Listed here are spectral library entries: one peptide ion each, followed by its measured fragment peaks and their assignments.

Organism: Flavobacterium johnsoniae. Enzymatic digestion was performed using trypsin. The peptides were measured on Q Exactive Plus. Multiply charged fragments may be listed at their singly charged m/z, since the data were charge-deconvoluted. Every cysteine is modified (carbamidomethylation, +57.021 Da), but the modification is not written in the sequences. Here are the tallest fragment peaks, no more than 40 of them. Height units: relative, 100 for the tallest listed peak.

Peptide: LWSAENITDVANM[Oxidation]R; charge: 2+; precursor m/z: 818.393
822.373|100 [y7]
141.102|70
758.379|67 [y7-CH4SO]
1336.618|67 [y12]
1272.628|48
985.504|46 [y9-CH4SO]
355.068|46
300.170|44 [b2]
1049.502|44 [y9]
357.067|43
272.175|32 [a2]
507.233|24 [y4]
187.087|24
871.463|22 [y8-CH4SO]
606.306|20 [y5]
120.080|19
301.057|18
129.102|18
1185.574|18
1178.537|17 [y10]
159.091|17 [immonium W]
130.065|14
721.330|14 [y6]
299.062|13
1114.538|13
542.307|12 [y5-CH4SO]
935.451|12 [y8]
240.096|12
387.204|12 [b3]
136.076|12
285.010|11
1249.580|10 [y11]
657.329|9 [y6-CH4SO]
1210.340|8
167.054|8
1227.579|8
243.134|8
436.198|8 [y3]
239.095|7
719.324|7
Posterior probability: 0.99

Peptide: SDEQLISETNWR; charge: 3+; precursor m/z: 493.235
792.360|100 [y6]
460.166|29 [b4]
576.284|25 [y4]
129.102|21
258.107|21 [int(EQ)]
120.081|18
175.119|17 [y1]
573.250|17 [b5]
136.076|16
796.355|15
203.066|14 [b2]
147.112|11
189.086|10
102.055|10 [immonium E]
343.233|10
133.076|10
332.106|9 [b3]
240.098|9 [int(EQ-H2O)]
578.291|8
555.313|8
475.004|7
197.109|6
508.255|6
311.164|6
788.350|6
237.067|6
192.353|6
133.086|6
199.181|6
475.492|5
175.313|5
212.065|5
174.990|5
Posterior probability: 0.99

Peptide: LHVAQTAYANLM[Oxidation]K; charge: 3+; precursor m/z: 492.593
813.369|100
136.075|72 [immonium Y]
145.096|40
178.052|39
691.375|33 [y6-CH4SO]
210.025|33
632.350|32 [b6-H2O]
173.092|30
755.371|30 [y6]
251.150|28 [b2]
110.071|27 [immonium H]
129.102|27 [y1-H2O]
120.081|25
350.216|23 [b3]
294.143|20 [y2]
130.097|18
756.353|18
549.316|17 [b5]
438.286|16
220.093|15
260.142|15
796.344|15
187.145|14
521.271|12 [y4]
668.291|12
613.395|11
407.235|10 [y3]
280.655|10
374.557|9
444.181|9
286.140|9
873.118|9
318.330|9
236.841|9
175.958|9
130.086|7 [y1-NH3]
Posterior probability: 0.99

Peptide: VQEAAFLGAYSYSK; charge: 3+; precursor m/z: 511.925
120.081|100 [immonium F]
136.076|41 [immonium Y]
147.113|32 [y1]
230.114|31
129.102|30 [y1-H2O]
1021.543|28
775.358|25 [y7]
924.484|19
119.081|17
681.372|15
647.309|14 [y5]
1304.776|14
908.499|14
130.086|11 [y1-NH3]
249.123|11
593.322|10
872.521|10
175.119|10
195.076|10
596.351|9
484.243|9 [y4]
217.133|8
223.107|8
544.320|8
215.138|7
277.117|7
749.416|7
243.133|7
499.255|7 [b5]
397.211|6 [y3]
330.146|6
355.162|6
234.143|6 [y2]
351.203|6
567.846|5
682.387|5
794.449|4
261.158|4 [int(FL)]
228.135|4 [b2]
576.281|4
Posterior probability: 0.99